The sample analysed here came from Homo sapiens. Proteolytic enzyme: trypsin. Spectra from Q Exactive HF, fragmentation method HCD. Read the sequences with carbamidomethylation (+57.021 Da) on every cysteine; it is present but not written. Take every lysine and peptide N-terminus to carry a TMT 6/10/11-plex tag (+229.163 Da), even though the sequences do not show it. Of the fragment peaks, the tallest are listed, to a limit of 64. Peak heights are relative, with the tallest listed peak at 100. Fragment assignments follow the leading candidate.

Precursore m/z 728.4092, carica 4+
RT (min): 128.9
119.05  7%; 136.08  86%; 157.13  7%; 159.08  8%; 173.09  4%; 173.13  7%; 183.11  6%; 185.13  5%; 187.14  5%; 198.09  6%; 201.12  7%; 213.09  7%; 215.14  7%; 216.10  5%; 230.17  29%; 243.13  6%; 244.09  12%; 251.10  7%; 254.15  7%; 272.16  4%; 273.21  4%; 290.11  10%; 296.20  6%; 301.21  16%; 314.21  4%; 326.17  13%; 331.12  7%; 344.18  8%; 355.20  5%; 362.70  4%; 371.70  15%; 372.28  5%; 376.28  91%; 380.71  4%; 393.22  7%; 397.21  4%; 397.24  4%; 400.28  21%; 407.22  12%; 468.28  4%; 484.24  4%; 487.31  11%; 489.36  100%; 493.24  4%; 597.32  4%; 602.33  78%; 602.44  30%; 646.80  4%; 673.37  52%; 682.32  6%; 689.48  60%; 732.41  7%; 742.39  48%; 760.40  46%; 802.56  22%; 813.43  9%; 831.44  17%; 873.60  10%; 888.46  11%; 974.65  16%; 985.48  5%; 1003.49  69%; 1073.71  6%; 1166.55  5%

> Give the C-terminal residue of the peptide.
K, that is, lysine.

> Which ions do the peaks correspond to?
376.28 -> y1 | 489.36 -> y2 | 602.44 -> y3 | 689.48 -> y4 | 802.56 -> y5 | 873.60 -> y6 | 974.65 -> y7 | 1073.71 -> y8 | 301.21 -> b1 | 400.28 -> b2 | 487.31 -> b3 | 602.33 -> b4 | 673.37 -> b5 | 760.40 -> b6 | 831.44 -> b7 | 888.46 -> b8 | 1003.49 -> b9 | 1166.55 -> b10 | 742.39 -> b6-H2O | 813.43 -> b7-H2O | 985.48 -> b9-H2O | 273.21 -> a1 | 372.28 -> a2 | 732.41 -> a6 | 157.13 -> internal-AI-CO | 159.08 -> internal-AS | 173.09 -> internal-TA | 173.13 -> internal-VT-CO | 183.11 -> internal-VT-H2O | 185.13 -> internal-AI | 187.14 -> internal-TL-CO | 198.09 -> internal-SAG-H2O | 201.12 -> internal-VT | 215.14 -> internal-TL | 216.10 -> internal-SAG | 243.13 -> internal-IE | 244.09 -> internal-AGD | 254.15 -> internal-SAI-H2O | 272.16 -> internal-SAI | 296.20 -> internal-TLV-H2O | 314.21 -> internal-TLV | 326.17 -> internal-IET-H2O | 331.12 -> internal-SAGD | 344.18 -> internal-IET | 136.08 -> immonium Y | 230.17 -> whole tag

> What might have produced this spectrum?
AVSDASAGDYGSAIETLVTAISLIK
Assignment confidence: 0.99